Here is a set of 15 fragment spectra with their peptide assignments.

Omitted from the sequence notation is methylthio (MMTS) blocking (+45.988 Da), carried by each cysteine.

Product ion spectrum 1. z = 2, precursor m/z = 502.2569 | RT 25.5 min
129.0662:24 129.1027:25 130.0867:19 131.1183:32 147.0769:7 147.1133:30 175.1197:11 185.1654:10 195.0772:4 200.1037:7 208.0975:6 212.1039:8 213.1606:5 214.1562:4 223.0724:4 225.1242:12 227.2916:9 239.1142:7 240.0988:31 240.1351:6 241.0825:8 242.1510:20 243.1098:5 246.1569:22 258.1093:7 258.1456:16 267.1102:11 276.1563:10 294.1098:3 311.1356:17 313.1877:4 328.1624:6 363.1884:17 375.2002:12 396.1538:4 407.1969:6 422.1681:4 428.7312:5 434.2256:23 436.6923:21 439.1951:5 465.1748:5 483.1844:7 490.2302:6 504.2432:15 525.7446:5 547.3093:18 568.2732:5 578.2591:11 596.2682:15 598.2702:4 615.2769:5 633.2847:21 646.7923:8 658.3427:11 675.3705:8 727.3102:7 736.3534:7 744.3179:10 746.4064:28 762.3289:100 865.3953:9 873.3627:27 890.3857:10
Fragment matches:
y(1)-H2O 129.1027
y(1)-NH3 130.0867
y(1) 147.1133
b(2)-H2O 240.0988
b(2)-NH3 241.0825
b(2) 258.1093
y(2)-H2O 258.1456
y(2) 276.1563
b(3)-H2O 311.1356
internal AQL 313.1877
internal QAQ 328.1624
y(3) 363.1884
y(8)-H2O++ 428.7312
y(4) 434.2256
b(4)-H2O 439.1951
y(5) 547.3093
y(6)-NH3 658.3427
y(6) 675.3705
y(7) 746.4064
Plausible peptides:
1. EQAQLASEK (firm)
Chemical formula: C41H70N12O17

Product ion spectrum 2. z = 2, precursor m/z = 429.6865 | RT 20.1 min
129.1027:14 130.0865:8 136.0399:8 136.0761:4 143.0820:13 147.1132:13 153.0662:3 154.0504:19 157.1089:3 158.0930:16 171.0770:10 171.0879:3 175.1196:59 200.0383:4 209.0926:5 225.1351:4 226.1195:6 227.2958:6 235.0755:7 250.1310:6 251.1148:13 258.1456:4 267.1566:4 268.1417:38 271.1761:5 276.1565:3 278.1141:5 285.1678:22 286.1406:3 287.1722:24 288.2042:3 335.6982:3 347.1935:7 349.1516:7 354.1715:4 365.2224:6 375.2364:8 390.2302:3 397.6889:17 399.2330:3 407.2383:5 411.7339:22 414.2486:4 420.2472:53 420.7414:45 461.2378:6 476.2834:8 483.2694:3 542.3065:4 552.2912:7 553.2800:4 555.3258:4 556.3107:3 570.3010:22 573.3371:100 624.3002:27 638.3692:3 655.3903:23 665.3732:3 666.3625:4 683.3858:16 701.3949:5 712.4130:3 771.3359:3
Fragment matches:
y(1)-H2O 129.1027
y(1)-NH3 130.0865
immonium Y 136.0761
y(1) 147.1132
b(2)-CH4SO 171.0770
b(2) 235.0755
y(2)-H2O 258.1456
y(2) 276.1565
y(3) 347.1935
parent-CH4SO++ 397.6889
y(4) 461.2378
y(5) 624.3002
y(6) 771.3359
Plausible peptides:
1. SM(ox)YNAEK (good)
Chemical formula: C35H55N9O14S

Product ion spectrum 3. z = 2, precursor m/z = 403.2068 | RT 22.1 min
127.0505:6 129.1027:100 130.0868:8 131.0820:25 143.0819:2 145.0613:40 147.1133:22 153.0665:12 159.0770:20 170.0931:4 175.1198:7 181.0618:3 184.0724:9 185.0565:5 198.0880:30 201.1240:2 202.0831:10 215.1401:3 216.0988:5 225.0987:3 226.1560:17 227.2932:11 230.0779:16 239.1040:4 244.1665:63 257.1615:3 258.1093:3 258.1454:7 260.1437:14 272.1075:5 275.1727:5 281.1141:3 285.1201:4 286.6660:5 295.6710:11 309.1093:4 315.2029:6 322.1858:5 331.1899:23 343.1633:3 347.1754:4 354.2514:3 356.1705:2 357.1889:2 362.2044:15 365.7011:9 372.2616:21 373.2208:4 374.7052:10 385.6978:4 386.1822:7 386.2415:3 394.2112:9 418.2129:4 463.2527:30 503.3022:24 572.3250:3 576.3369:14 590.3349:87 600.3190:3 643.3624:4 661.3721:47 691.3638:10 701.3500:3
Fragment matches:
y(1)-H2O 129.1027
y(1)-NH3 130.0868
y(1) 147.1133
a(2) 202.0831
b(2) 230.0779
y(2)-H2O 257.1615
y(2)-NH3 258.1454
y(2) 275.1727
b(3) 343.1633
y(3) 362.2044
y(4) 463.2527
y(5) 576.3369
y(6) 691.3638
Plausible peptides:
1. NDLTSQK (firm)
Chemical formula: C32H56N10O14

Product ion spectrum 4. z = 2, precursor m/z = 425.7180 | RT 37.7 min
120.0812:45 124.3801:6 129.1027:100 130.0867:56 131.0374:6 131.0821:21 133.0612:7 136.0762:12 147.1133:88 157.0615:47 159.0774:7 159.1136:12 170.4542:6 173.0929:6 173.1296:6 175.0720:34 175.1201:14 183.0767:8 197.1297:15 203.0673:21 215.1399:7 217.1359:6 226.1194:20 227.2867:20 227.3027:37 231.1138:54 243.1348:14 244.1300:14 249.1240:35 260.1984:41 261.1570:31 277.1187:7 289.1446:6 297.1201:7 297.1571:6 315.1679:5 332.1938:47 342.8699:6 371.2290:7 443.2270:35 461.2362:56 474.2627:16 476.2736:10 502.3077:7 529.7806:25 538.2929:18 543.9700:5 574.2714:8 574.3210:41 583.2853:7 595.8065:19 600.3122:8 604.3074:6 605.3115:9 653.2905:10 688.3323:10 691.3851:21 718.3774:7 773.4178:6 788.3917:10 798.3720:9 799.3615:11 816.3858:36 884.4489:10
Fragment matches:
immonium F 120.0812
y(1)-H2O 129.1027
y(1)-NH3 130.0867
y(1) 147.1133
y(2)-NH3 244.1300
a(2) 249.1240
y(2) 261.1570
b(2) 277.1187
y(3)-NH3 315.1679
y(3) 332.1938
y(4)-H2O 443.2270
y(4) 461.2362
y(5) 574.3210
Plausible peptides:
1. EFIEANK (firm)
Chemical formula: C38H59N9O13

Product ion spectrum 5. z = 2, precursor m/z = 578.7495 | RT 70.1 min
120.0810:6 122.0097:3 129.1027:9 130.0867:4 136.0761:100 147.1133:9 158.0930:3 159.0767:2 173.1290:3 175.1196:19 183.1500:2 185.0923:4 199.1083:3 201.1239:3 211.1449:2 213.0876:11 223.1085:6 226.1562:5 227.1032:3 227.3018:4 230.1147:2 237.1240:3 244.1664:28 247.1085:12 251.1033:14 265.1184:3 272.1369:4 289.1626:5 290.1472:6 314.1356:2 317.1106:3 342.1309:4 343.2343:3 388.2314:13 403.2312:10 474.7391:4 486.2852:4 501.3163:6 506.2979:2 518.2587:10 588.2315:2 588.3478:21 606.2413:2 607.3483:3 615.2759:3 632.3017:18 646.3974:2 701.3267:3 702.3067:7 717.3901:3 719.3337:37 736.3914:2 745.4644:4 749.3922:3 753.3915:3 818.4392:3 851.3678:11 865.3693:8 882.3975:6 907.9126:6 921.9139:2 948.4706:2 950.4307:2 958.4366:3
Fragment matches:
immonium Y 136.0761
y(1)-NH3 158.0930
y(1) 175.1196
internal YS-CO 223.1085
a(2) 247.1085
internal YS 251.1033
y(2)-H2O 272.1369
y(2) 290.1472
internal SND 317.1106
y(3) 403.2312
y(4) 518.2587
y(5)-NH3 615.2759
y(5) 632.3017
y(6)-H2O 701.3267
y(6)-NH3 702.3067
y(6) 719.3337
y(7)-NH3 865.3693
y(7) 882.3975
Plausible peptides:
1. (pyro)-QYYSNDLDR (firm)
Chemical formula: C50H69N13O19

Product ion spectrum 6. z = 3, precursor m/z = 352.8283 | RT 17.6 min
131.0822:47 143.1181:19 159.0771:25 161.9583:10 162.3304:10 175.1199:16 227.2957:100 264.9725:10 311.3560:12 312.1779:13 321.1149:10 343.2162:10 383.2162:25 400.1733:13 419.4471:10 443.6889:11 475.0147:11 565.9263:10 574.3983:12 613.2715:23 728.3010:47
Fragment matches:
a(2) 143.1181
y(1) 175.1199
y(2) 312.1779
y(3) 383.2162
y(7)++ 400.1733
y(8)++ 443.6889
y(5) 613.2715
y(6) 728.3010
Plausible peptides:
1. VASADDDAHR (firm)
Chemical formula: C41H65N15O18

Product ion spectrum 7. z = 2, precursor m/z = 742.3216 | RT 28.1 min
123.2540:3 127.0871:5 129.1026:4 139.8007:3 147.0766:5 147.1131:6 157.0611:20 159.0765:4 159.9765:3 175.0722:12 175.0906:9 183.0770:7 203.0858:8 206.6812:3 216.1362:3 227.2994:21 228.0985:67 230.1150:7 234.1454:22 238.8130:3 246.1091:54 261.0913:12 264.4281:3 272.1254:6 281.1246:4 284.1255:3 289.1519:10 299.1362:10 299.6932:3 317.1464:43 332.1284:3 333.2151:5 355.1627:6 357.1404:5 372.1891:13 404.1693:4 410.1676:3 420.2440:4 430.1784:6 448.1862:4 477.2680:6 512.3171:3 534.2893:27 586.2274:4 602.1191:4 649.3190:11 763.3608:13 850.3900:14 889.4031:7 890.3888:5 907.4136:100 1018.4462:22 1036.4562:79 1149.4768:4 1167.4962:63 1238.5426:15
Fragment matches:
y(1)-H2O 129.1026
a(2) 147.0766
y(1) 147.1131
b(2)-H2O 157.0611
internal SA 159.0765
b(2) 175.0722
internal AM-CO 175.0906
internal AM 203.0858
y(2)-H2O 216.1362
b(3)-H2O 228.0985
internal SAA 230.1150
y(2) 234.1454
b(3) 246.1091
internal ME 261.0913
a(4) 289.1519
b(4)-H2O 299.1362
b(4) 317.1464
internal AME 332.1284
y(3) 333.2151
y(4) 420.2440
b(5)-H2O 430.1784
b(5) 448.1862
y(5) 477.2680
y(6) 534.2893
y(7) 649.3190
y(8) 763.3608
y(9) 850.3900
y(10)-H2O 889.4031
y(10)-NH3 890.3888
y(10) 907.4136
y(11)-H2O 1018.4462
y(11) 1036.4562
y(12)-H2O 1149.4768
y(12) 1167.4962
y(13) 1238.5426
Plausible peptides:
1. SSAAMEGSNDGGSVSK (firm)
Chemical formula: C56H94N18O27S

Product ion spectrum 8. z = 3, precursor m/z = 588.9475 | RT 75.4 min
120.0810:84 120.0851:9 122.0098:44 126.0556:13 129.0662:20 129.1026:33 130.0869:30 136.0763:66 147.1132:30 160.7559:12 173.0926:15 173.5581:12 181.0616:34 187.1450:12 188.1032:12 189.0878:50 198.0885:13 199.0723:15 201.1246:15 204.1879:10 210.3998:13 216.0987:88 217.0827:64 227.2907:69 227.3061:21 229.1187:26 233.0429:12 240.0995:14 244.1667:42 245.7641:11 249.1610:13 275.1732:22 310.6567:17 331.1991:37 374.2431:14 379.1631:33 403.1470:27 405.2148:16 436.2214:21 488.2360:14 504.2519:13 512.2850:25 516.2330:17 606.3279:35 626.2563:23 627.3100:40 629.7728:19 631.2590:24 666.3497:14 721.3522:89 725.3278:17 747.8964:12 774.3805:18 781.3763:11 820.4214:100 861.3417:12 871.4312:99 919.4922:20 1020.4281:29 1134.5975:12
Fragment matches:
immonium F 120.0810
y(1)-H2O 129.1026
y(1)-NH3 130.0869
y(1) 147.1132
a(2) 189.0878
b(2)-H2O 199.0723
b(2) 217.0827
y(2) 244.1667
y(3) 331.1991
b(4) 403.1470
a(5) 488.2360
b(5) 516.2330
y(5) 606.3279
b(6) 631.2590
y(6) 721.3522
y(7) 820.4214
y(8) 919.4922
Plausible peptides:
1. SEADLDSQVVDFQSPK (firm)
Chemical formula: C75H117N19O30

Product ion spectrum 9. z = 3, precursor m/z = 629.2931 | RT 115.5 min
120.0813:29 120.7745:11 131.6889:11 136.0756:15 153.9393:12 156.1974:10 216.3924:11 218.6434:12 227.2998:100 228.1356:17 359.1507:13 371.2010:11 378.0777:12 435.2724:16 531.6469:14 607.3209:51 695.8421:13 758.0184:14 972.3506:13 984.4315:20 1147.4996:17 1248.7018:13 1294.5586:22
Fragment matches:
immonium F 120.0813
immonium Y 136.0756
b(2) 228.1356
y(3) 435.2724
y(5) 607.3209
y(8) 984.4315
y(9) 1147.4996
y(10) 1294.5586
Plausible peptides:
1. ININHFYDCLGDFIR (good)
Chemical formula: C85H124N22O23S2

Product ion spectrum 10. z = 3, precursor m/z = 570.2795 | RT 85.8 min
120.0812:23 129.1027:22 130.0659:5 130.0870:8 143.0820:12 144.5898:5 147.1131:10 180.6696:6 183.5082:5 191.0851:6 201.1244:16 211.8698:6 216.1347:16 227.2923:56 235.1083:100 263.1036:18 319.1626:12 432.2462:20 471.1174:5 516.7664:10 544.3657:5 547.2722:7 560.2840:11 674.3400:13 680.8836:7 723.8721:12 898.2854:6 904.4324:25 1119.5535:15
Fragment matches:
immonium F 120.0812
y(1)-H2O 129.1027
y(1)-NH3 130.0870
y(1) 147.1131
internal IS 201.1244
internal SK 216.1347
a(2) 235.1083
b(2) 263.1036
y(3) 319.1626
y(4) 432.2462
y(9)++ 516.7664
y(5) 547.2722
y(10)++ 560.2840
y(12)++ 674.3400
y(13)++ 723.8721
y(8) 904.4324
y(10) 1119.5535
Plausible peptides:
1. DFVDISKEDLDLGDK (firm)
Chemical formula: C74H117N17O29

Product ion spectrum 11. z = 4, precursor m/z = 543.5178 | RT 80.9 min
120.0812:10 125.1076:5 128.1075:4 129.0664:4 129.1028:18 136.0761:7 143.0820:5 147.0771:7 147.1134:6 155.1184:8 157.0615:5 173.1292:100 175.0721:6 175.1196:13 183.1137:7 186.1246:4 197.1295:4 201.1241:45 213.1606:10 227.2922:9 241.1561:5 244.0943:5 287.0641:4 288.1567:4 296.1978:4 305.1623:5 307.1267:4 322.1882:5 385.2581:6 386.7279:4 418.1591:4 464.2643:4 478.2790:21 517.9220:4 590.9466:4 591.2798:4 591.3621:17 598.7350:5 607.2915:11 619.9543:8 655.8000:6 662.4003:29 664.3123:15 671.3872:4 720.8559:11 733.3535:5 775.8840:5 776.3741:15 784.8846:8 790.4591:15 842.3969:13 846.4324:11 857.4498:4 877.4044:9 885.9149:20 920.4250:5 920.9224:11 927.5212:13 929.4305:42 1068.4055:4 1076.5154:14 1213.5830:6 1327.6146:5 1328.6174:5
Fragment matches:
immonium F 120.0812
internal SS-CO 147.0771
internal SS-H2O 157.0615
a(2) 173.1292
internal SS 175.0721
y(1) 175.1196
b(2)-H2O 183.1137
b(2) 201.1241
internal DQ 244.0943
internal HC 287.0641
internal SLS 288.1567
b(3)-H2O 296.1978
y(2)-NH3 305.1623
y(2) 322.1882
internal SSDQ 418.1591
y(8)++ 464.2643
y(4) 478.2790
y(15)+++ 590.9466
y(15)+++ M+1 591.2798
y(5) 591.3621
y(10)++ 607.2915
y(16)+++ 619.9543
y(11)-NH3++ 655.8000
y(6) 662.4003
y(11)++ 664.3123
y(12)++ 720.8559
y(13)-NH3++ 776.3741
y(13)++ 784.8846
y(7) 790.4591
y(14)++ 842.3969
y(15)-NH3++ 877.4044
y(15)++ 885.9149
y(16)-H2O++ 920.4250
y(16)-NH3++ 920.9224
y(8) 927.5212
y(16)++ 929.4305
y(9) 1076.5154
y(10) 1213.5830
y(11) 1327.6146
y(11) M+1 1328.6174
Plausible peptides:
1. LSLSSDQLNHCHQALGVFR (firm)
Chemical formula: C92H147N29O28S2

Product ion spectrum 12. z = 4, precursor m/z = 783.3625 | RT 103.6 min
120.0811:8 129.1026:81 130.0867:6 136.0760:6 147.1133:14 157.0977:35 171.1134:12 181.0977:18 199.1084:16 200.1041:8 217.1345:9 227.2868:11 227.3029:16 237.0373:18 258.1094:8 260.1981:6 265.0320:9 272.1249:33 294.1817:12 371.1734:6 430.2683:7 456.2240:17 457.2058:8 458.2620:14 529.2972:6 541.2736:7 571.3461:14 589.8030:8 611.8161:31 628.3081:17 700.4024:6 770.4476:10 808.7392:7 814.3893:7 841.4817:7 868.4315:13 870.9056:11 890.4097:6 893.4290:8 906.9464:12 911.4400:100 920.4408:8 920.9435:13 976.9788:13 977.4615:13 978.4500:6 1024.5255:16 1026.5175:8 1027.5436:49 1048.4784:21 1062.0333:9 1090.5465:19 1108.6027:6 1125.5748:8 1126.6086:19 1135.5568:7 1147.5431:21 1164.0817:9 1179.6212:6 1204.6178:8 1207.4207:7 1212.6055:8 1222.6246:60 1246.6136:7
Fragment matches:
immonium F 120.0811
a(2) 129.1026
y(1)-NH3 130.0867
y(1) 147.1133
b(2) 157.0977
internal AV 171.1134
internal SC 237.0373
y(2) 260.1981
internal DC 265.0320
b(3) 272.1249
internal NNEV 457.2058
y(22)+++ 808.7392
y(15)++ 870.9056
y(7) 890.4097
y(16)-H2O++ 911.4400
y(16)++ 920.4408
y(16)++ M+1 920.9435
y(17)++ 976.9788
y(18)++ 1026.5175
y(9) 1048.4784
y(19)++ 1062.0333
y(20)++ 1090.5465
y(10) 1147.5431
y(21)++ 1164.0817
y(22)++ 1212.6055
y(11) 1246.6136
Plausible peptides:
1. GVDCGDGGPFGAVIVHNNEVVASCHNMVLK (good)
Chemical formula: C131H208N38O41S5

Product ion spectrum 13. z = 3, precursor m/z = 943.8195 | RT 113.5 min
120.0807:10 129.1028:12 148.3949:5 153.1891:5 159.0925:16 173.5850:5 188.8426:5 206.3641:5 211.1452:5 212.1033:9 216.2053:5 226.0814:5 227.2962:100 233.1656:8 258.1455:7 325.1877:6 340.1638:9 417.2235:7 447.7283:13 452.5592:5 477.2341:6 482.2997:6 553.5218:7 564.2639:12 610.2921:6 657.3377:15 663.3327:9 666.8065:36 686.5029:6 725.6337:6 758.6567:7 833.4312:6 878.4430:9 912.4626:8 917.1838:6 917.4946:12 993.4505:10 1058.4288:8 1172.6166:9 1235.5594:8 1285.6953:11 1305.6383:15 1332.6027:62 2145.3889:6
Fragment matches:
immonium F 120.0807
y(1)-H2O 129.1028
a(2) 233.1656
y(2)-NH3 258.1455
internal PNL 325.1877
internal PNQ 340.1638
y(4) 477.2341
internal PSALL 482.2997
y(5) 564.2639
internal PNLFGQ 657.3377
y(6) 663.3327
y(12)++ 666.8065
b(8) 917.4946
y(9) 993.4505
b(11) 1172.6166
y(11) 1235.5594
b(12) 1285.6953
y(12) 1332.6027
Plausible peptides:
1. LFPNLFGQPSALLVPNQSNEVSSDQK (good)
Chemical formula: C126H197N33O41

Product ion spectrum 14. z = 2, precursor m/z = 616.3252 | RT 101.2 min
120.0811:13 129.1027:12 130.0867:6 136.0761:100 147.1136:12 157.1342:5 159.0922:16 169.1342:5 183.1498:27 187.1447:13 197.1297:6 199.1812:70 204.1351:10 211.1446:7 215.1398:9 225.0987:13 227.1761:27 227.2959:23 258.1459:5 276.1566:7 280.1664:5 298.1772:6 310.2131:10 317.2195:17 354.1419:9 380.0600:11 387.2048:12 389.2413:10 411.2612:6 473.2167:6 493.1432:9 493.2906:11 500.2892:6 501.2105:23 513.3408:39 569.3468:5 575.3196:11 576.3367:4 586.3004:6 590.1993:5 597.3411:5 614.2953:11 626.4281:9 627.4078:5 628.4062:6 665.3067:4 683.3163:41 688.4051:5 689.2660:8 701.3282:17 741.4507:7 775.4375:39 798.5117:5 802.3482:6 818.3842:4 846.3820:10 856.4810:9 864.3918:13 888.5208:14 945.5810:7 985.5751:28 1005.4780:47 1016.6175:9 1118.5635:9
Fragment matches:
y(1)-H2O 129.1027
y(1)-NH3 130.0867
y(1) 147.1136
a(2) 199.1812
y(2) 204.1351
b(2) 227.1761
internal LPV 310.2131
y(3) 317.2195
internal CDD 380.0600
internal LCDD 493.1432
y(5) 513.3408
y(6) 626.4281
y(7) 741.4507
y(8) 856.4810
y(9) 1005.4780
y(10) 1118.5635
Plausible peptides:
1. ILCDDLPVLGK (firm)
Chemical formula: C54H94N12O16S2

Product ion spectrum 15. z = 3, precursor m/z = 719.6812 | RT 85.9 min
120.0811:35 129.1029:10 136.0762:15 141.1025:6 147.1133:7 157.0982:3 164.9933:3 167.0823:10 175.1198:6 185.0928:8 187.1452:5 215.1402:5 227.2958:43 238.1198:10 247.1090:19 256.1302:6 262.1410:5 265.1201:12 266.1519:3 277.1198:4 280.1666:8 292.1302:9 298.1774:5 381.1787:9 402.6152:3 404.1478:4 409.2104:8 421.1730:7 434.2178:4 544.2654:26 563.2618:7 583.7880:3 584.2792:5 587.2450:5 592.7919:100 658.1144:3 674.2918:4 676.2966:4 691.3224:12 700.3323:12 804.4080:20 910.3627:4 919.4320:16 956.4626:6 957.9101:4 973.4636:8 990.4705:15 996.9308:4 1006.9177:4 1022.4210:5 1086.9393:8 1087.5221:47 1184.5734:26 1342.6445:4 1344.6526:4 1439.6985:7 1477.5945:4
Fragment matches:
immonium F 120.0811
internal PS-CO 157.0982
internal PS-H2O 167.0823
y(1) 175.1198
internal PS 185.0928
internal PSA-H2O 238.1198
internal PSA 256.1302
internal APP 266.1519
internal FE 277.1198
internal PSI-H2O 280.1666
b(3) 292.1302
internal PSI 298.1774
internal PPAD 381.1787
b(4) 421.1730
y(3) 434.2178
y(9)++ 544.2654
y(4) 563.2618
y(10)-H2O++ 583.7880
y(10)-NH3++ 584.2792
b(6)-H2O 587.2450
y(10)++ 592.7919
y(5)-NH3 674.2918
y(5) 691.3224
b(7)-H2O 700.3323
y(6) 804.4080
y(7) 919.4320
b(10) 973.4636
y(8) 990.4705
y(9) 1087.5221
y(10) 1184.5734
y(12) 1342.6445
y(13) 1439.6985
Plausible peptides:
1. SGFEPSIPSAPPADLQEQMR (firm)
Chemical formula: C93H145N25O32S

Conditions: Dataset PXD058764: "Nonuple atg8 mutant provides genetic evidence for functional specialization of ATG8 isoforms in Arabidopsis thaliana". Sample from Arabidopsis thaliana. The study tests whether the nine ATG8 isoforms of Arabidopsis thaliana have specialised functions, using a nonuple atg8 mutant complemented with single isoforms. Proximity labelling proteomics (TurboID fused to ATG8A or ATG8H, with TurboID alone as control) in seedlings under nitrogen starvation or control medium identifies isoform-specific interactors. Seedlings in ½ MS or nitrogen-free ½ MS overnight, 50 µM biotin 1 h; streptavidin pull-down, on-bead trypsin digestion; nanoLC C18 120 min gradient, Orbitrap Exploris 480 DDA with FAIMS (CV −45/−60/−75 V). The sample: strain: Col-0; material: seedlings, 7-day-old; extract: streptavidin pull-down of biotinylated proteins, on-bead trypsin digest. The protease used was trypsin. The fragmentation method was HCD, and the measurements were made on Orbitrap Exploris 480.